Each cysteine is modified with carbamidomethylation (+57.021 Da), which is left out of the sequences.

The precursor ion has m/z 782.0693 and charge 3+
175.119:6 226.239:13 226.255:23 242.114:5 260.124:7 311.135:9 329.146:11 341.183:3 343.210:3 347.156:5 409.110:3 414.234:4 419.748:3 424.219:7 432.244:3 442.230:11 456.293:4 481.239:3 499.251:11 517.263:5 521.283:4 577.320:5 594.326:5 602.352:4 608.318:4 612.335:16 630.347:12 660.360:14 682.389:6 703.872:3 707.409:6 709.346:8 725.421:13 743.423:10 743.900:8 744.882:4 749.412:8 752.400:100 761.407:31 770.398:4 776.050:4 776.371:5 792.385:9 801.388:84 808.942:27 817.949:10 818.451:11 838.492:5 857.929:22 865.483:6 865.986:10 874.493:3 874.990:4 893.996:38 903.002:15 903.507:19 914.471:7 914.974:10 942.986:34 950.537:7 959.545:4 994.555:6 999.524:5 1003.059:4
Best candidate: SATSLGLLPSPS[Phospho]ISDRPEIPAR (prob. 0.90); or SATSLGLLPSPSIS[Phospho]DRPEIPAR (prob. 0.10)
The fragments leave the site open.
Modified residues: phosphorylation on S12
Formula: C98H167N28O36P
Backbone bonds with an ion: 13 of 21
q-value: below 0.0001
Residues whose order the peaks leave open: S1-T3, P9-S10, P11-S12, I13-D15, P17-E18, P20-A21
Annotated peaks for the first candidate: y14-H3PO4^2 at 752.400 | y14^2 at 801.388 | y17-H3PO4^2 at 893.996 | y17^2 at 942.986 | y15-H3PO4^2 at 808.942 | y15^2 at 857.929 | b7-H2O at 612.335 | y12-H3PO4^2 at 660.360 | b8-H2O at 725.421 | b7 at 630.347 | b6-H2O at 499.251 | b4-H2O at 329.146 | b5-H2O at 442.230 | y16-H3PO4^2+i at 865.986 | y16^2+i at 914.974 | b8 at 743.423 | y14-H2O^2 at 792.385 | precursor-H3PO4^3 at 749.412 | y12^2 at 709.346 | y16^2 at 914.471 | b3 at 260.124 | y18-H3PO4^2 at 950.537 | y16-H3PO4^2 at 865.483 | y1 at 175.119 | y6 at 682.389 | b6 at 517.263 | y7 at 838.492 | y10^2 at 577.320 | b3-H2O at 242.114 | b4 at 347.156 | y18^2 at 999.524 | y4 at 456.293 | a7 at 602.352 | y13-H3PO4^2 at 703.872 | y3 at 343.210 | y7^2 at 419.748

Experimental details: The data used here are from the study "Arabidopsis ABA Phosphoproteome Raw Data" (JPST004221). Derived from Arabidopsis thaliana. For digestion, trypsin was used. Note that the data were acquired on Q Exactive with HCD fragmentation.